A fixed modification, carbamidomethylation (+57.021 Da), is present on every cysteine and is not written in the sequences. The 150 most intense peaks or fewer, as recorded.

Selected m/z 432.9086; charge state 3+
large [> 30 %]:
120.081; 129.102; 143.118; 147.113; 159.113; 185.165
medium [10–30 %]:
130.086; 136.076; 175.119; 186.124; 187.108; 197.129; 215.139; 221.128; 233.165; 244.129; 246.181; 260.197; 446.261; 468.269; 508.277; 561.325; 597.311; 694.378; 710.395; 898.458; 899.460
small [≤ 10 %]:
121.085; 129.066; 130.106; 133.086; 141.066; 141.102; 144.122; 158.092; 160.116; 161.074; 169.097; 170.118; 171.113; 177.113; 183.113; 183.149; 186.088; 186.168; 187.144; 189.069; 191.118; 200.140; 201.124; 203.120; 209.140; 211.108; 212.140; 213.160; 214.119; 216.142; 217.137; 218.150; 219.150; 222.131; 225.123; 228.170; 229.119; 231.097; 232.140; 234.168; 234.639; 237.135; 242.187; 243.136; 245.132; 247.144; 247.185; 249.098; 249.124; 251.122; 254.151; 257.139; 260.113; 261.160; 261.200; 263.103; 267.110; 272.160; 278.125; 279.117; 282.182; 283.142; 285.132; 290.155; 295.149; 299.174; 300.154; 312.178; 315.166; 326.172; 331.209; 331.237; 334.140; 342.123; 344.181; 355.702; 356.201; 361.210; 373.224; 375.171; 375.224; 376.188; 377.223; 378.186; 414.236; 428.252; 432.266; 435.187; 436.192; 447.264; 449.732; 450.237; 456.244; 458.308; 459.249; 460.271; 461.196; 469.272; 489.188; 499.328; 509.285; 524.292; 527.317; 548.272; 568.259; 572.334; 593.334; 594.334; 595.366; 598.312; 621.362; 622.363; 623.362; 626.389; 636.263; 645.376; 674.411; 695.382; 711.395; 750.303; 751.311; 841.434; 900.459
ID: IVSVGMIEHVGR - very strong
PTMs: none; Calculated mass: 1295.7020 Da; Precursor mass error: +1.5 ppm; Matched intensity: 19%; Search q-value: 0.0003; Observed mass: 1295.704 Da
Assignments:
175.119 y1
232.140 y2
331.209 y3
468.269 y4
234.639 y4++
597.311 y5
710.395 y6
355.702 y6++
841.434 y7
898.458 y8
449.732 y8++
213.160 b2
158.092 y1-NH3
290.155 y5-H2O++
282.182 b3-H2O
524.292 b10-H2O++
185.165 a2
186.168 a2 iso1
356.201 y6++ iso1
450.237 y8++ iso1
469.272 y4 iso1
598.312 y5 iso1
711.395 y6 iso1
899.460 y8 iso1
900.459 y8 iso2

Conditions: Digestion protease: trypsin. MS2 spectra: HCD, acquired on Q Exactive.